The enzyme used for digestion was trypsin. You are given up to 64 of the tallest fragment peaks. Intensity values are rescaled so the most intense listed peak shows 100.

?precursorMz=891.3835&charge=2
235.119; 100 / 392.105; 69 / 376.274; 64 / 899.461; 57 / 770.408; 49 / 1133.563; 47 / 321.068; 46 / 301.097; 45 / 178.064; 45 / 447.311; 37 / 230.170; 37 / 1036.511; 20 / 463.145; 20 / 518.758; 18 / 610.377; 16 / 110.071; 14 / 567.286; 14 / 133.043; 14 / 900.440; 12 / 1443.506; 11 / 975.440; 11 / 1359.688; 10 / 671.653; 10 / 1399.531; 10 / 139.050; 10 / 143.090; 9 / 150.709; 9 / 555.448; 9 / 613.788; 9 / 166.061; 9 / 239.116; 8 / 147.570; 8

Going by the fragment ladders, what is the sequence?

The precursor at m/z 891.3835 with charge 2+ has a neutral mass of 1780.752 Da.

y ladder as read from the C-terminus, with water plus a proton (19.018) as the base:
y1 376.274: +357.256 = K(+229.16)
y2 447.311: +71.037 = A
y3 610.377: +163.066 = Y
y4 770.408: +160.031 = C(+57.02)
y5 899.461: +129.053 = E
y6 1036.511: +137.050 = H
y7 1133.563: +97.052 = P
How far from the last y ion to MH+? 648.20 = an open gap

b series, read from the N-terminus, beginning at a proton (1.007):
b2 321.068: +320.061 = tentatively C(+57.02) + C(+57.02)
b3 392.105: +71.037 = A
b4 463.145: +71.040 = A

The complement of y 1133.563 lies 186.06 from b 463.145: a mass that would fit A + D, or E + G

That gives [320.061]AA[186.06]PHEC[+57.0215]YAK[+229.1629]; these steps do not settle the rest.

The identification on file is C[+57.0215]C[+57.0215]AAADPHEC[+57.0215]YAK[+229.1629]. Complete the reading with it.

C[+57.0215]C[+57.0215] weighs 320.061, for the gap of 320.061.
AD weighs 186.064, for the gap of 186.06.
Total: 1780.753 Da calculated, 1780.752 Da from the precursor.

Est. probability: 0.99
Annotation: 110.071 = Imm-H | 133.043 = a1+ | 230.170 = whole tag | 235.119 = int PH | 321.068 = b2+ | 376.274 = y1+ | 392.105 = b3+ | 447.311 = y2+ | 463.145 = b4+ | 518.758 = y6++ | 567.286 = y7++ | 610.377 = y3+ | 770.408 = y4+ | 899.461 = y5+ | 1036.511 = y6+ | 1133.563 = y7+